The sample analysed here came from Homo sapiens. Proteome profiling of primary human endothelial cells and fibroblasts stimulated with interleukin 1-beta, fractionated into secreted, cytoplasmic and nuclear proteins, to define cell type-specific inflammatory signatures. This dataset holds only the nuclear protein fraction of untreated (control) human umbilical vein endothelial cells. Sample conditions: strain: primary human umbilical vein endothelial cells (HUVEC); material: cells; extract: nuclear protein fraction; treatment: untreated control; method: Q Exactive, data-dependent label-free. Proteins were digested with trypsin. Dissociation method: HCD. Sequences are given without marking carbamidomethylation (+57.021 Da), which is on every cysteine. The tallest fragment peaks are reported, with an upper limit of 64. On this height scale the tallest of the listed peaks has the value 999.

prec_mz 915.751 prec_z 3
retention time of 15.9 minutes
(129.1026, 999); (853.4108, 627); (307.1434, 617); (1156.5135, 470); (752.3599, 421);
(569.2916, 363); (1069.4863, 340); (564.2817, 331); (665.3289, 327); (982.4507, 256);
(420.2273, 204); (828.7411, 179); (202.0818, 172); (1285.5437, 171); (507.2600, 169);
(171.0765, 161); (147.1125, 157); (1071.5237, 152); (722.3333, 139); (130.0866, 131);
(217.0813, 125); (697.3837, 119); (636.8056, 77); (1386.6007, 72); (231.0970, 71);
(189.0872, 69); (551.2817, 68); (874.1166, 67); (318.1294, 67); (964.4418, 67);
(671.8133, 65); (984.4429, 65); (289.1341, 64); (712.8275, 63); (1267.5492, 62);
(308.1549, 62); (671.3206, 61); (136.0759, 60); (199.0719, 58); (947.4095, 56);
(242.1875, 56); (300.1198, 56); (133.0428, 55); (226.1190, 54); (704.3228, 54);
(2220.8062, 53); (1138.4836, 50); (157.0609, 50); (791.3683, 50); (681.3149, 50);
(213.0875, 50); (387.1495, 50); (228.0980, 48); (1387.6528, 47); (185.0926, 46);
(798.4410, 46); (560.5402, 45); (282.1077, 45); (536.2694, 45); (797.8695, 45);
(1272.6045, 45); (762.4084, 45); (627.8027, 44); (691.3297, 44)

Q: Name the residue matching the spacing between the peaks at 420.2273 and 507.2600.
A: The two peaks differ by 87.0327; this matches serine (S), residue mass 87.0320.

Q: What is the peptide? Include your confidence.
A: {"[Gln->pyro-Glu]-QTLKDKTGTDSNSTESSETSTGSLCK": "firm"}

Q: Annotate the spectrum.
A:
mz,ion
129.1026,y1-H2O
130.0866,y1-NH3
133.0428,Imm-C(cam)
147.1125,y1
171.0765,int ST-H2O
185.0926,a2
189.0872,int ST
199.0719,int TD-H2O
202.0818,int SN
213.0875,b2
217.0813,int TD
231.0970,int TE
242.1875,int LK
289.1341,y2-H2O
300.1198,int STE-H2O
307.1434,y2
318.1294,int STE
420.2273,y3
507.2600,y4
536.2694,b10++
551.2817,b5-H2O
564.2817,y5
569.2916,b5
627.8027,b12-H2O++
636.8056,b12++
665.3289,y6
671.3206,b13-H2O++
671.8133,b13-NH3++
697.3837,b6
722.3333,b14-NH3++
752.3599,y7
798.4410,b7
853.4108,y8
964.4418,y9-H2O
982.4507,y9
1069.4863,y10
1071.5237,b10
1156.5135,y11
1267.5492,y12-H2O
1272.6045,b12
1285.5437,y12
1386.6007,y13